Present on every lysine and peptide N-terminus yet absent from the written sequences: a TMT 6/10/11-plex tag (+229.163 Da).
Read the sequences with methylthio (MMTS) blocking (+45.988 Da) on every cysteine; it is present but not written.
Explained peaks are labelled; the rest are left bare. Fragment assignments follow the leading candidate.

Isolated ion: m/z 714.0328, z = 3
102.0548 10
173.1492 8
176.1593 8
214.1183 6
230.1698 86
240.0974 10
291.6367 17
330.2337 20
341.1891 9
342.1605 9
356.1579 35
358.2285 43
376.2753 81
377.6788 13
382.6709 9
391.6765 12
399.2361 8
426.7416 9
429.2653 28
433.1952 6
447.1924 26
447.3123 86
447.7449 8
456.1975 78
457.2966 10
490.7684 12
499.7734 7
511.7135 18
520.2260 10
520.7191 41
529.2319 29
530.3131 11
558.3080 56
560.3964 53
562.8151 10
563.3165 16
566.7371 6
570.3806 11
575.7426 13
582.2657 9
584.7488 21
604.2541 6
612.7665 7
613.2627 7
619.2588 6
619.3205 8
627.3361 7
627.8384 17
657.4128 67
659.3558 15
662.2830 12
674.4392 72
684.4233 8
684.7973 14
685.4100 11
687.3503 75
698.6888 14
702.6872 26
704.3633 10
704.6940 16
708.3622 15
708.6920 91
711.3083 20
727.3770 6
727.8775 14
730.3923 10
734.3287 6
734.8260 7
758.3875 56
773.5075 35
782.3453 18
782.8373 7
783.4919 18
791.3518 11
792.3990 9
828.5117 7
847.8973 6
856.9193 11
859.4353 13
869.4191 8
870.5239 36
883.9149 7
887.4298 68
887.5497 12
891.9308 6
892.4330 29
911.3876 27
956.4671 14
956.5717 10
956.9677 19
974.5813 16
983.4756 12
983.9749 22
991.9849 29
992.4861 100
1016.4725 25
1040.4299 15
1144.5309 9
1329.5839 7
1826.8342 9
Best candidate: not identified
Neutral mass: 2139.077 Da

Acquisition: Organism of origin: Mus musculus. Sample conditions: strain: C57BL/6J; material: quadriceps muscle; extract: TiO2 phosphopeptide enrichment (acetyl-lysine flow-through); sex: female; mixed groups: young, aged, aged + Corylin, pooled reference. Proteins were subjected to digestion with trypsin. The peptides were measured on Orbitrap Fusion Lumos.